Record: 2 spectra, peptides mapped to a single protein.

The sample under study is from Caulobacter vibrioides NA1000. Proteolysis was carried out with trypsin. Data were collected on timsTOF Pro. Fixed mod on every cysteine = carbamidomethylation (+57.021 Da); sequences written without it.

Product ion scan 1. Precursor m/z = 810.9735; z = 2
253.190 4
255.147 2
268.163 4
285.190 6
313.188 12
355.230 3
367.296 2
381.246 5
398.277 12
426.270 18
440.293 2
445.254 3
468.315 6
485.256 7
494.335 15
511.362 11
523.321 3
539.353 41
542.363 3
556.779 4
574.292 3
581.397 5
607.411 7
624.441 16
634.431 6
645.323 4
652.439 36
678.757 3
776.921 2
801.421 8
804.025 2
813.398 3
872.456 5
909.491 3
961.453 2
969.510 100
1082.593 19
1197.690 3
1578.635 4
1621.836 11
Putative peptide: LLAGALLPAGVAEAAQR
Posterior probability: 0.99
Peak assignments:
| m/z | ion |
|---|---|
| 313.188 | internal LAGA |
| 355.230 | b4+ |
| 398.277 | a5+ |
| 426.270 | b5+ |
| 445.254 | y4+ |
| 485.256 | y10++ |
| 511.362 | a6+ |
| 539.353 | b6+ |
| 574.292 | y5+ |
| 624.441 | a7+ |
| 634.431 | b7-H2O+ |
| 645.323 | y6+ |
| 652.439 | b7+ |
| 801.421 | y8+ |
| 872.456 | y9+ |
| 969.510 | y10+ |
| 1082.593 | y11+ |

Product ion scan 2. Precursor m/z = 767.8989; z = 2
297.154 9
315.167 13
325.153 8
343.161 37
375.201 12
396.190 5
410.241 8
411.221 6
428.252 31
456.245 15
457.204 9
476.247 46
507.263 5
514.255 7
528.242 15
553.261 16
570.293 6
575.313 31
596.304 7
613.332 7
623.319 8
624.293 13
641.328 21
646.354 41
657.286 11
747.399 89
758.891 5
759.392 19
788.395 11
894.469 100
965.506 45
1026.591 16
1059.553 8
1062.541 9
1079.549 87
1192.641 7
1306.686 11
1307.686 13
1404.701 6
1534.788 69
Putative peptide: LDGGINAFTAVTAER
Posterior probability: 0.85
Alternative assignments: LDGGINAFTAVTEAR 0.15
Peak assignments for the leading candidate:
| m/z | ion |
|---|---|
| 315.167 | a4+ |
| 325.153 | b4-H2O+ |
| 343.161 | b4+ |
| 375.201 | y3+ |
| 428.252 | a5+ |
| 456.245 | b5+ |
| 476.247 | y4+ |
| 553.261 | b6-NH3+ |
| 570.293 | b6+ |
| 575.313 | y5+ |
| 613.332 | a7+ |
| 623.319 | b7-H2O+ |
| 624.293 | b7-NH3+ |
| 641.328 | b7+ |
| 646.354 | y6+ |
| 747.399 | y7+ |
| 758.891 | prec-H2O++ |
| 759.392 | prec-NH3++ |
| 788.395 | b8+ |
| 894.469 | y8+ |
| 965.506 | y9+ |
| 1059.553 | b11+ |
| 1062.541 | y10-NH3+ |
| 1079.549 | y10+ |
| 1192.641 | y11+ |
| 1306.686 | y13+ |
| 1307.686 | y13+ isotope |
| 1404.701 | y14-NH3+ |
| 1534.788 | prec+ |

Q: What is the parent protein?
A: AtzE family amidohydrolase (CCNA_02696, A0A0H3CAH9).

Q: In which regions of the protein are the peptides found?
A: LDGGINAFTAVTAER (34-48), LLAGALLPAGVAEAAQR (336-352).

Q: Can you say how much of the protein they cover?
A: The peptides include 32 of the 464 residues of the protein (7%).